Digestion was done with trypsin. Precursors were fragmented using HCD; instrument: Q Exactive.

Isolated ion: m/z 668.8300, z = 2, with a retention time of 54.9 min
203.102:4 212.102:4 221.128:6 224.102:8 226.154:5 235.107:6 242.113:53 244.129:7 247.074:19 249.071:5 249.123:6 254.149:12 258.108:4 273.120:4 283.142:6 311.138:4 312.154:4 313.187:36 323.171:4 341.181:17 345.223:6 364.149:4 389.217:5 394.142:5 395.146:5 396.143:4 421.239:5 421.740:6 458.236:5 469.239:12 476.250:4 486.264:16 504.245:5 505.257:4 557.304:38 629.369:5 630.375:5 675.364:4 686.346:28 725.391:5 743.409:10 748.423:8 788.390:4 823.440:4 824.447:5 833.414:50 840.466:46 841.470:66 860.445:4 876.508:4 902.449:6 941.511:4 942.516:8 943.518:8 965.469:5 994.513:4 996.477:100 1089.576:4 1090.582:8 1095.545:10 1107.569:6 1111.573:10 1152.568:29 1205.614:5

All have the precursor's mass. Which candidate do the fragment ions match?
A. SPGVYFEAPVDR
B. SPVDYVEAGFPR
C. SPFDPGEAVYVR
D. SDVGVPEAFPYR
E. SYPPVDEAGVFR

Selected: A, SPGVYFEAPVDR.

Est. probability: 99%
Assignments: y(8) at 996.477, b(3) at 242.113, y(7) at 833.414, y(5) at 557.304, a(4) at 313.187, y(10) at 1152.568, y(6) at 686.346, b(4) at 341.181, y(4) at 486.264, int PGV at 254.149, y(4)-NH3 at 469.239, y(9) at 1095.545, b(3)-H2O at 224.102, int YF-CO at 283.142, y(3) at 389.217, b(5) at 504.245, b(4)-H2O at 323.171, y(2)-NH3 at 273.120, a(5) at 476.250, int YF at 311.138, int PVD at 312.154